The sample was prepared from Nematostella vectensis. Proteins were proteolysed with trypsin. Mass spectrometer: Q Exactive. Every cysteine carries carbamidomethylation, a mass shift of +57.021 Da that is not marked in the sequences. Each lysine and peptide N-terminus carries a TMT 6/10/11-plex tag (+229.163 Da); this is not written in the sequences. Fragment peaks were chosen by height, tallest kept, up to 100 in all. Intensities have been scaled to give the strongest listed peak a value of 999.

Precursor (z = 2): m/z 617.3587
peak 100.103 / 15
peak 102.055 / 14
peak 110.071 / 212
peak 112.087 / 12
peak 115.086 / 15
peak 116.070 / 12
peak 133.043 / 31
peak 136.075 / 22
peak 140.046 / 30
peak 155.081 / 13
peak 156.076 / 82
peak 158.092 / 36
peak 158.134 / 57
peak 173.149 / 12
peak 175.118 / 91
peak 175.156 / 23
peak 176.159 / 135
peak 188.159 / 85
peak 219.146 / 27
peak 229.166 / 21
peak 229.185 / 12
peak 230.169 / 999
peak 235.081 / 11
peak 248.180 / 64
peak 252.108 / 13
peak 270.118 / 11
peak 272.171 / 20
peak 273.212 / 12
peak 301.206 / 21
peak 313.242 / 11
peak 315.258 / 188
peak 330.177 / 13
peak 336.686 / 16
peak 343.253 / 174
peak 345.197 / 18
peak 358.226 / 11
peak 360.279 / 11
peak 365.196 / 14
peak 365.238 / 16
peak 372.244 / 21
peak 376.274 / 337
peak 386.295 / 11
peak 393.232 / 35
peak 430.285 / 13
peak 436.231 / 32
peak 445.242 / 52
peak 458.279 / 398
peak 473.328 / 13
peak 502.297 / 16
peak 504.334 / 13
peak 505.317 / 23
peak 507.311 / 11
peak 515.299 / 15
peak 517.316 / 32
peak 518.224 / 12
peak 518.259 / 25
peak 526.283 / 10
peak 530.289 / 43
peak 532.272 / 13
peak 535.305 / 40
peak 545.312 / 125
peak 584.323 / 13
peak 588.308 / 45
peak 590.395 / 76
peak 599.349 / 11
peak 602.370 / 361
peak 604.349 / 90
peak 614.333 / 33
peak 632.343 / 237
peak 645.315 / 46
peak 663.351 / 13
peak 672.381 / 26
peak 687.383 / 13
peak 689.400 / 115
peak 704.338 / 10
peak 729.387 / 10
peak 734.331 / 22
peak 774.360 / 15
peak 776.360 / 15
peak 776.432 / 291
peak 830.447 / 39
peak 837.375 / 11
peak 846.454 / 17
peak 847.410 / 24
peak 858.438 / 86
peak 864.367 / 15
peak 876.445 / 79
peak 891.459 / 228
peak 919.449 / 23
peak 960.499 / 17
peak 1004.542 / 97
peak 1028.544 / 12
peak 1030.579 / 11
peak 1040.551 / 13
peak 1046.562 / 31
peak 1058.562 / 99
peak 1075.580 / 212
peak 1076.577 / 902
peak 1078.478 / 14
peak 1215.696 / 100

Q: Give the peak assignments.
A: 230.169: cleaved tag, 458.279: b2+, 602.370: y3+, 376.274: y1+, 776.432: y5+, 632.343: b4+, 891.459: y6+, 315.258: a1+, 343.253: b1+, 545.312: b3+, 689.400: y4+, 604.349: a4+, 858.438: b6+, 830.447: a6+, 614.333: b4-H2O+, 517.316: a3+, 672.381: y4-NH3+, 505.317: y2+, 102.055: immonium E, 430.285: a2+

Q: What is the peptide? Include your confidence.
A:
* IDSSPEK (high)

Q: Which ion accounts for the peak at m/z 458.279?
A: m/z 458.279 is identified as b2+, representing the first 2 residues (ID), charge 1+.